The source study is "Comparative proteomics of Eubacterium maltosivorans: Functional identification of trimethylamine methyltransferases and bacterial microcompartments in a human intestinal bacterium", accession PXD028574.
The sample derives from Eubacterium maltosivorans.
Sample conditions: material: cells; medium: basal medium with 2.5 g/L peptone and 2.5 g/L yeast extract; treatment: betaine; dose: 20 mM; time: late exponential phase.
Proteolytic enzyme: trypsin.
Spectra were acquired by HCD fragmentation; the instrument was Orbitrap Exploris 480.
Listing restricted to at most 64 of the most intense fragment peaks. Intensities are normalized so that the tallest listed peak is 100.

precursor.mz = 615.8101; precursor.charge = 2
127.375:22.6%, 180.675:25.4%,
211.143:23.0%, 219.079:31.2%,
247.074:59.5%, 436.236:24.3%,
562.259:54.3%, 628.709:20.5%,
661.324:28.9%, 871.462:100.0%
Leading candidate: DMLPLVGDGASR
Assignment confidence: 90%
Mods: none
Molecular formula: C51H87N15O18S
Calculated mass: 1229.6074 Da
Precursor mass error: -1.4 ppm
Explained intensity: 82%
Cleavages seen: 4 of 11
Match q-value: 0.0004
Organism: Eubacterium maltosivorans
Residues the ladder does not order: D1-M2, P4-L5, G7-R12
Fragment annotation: 211.14 LP internal | 219.08 a2 | 247.07 b2 | 436.24 y9++ | 562.26 y6 | 661.32 y7 | 871.46 y9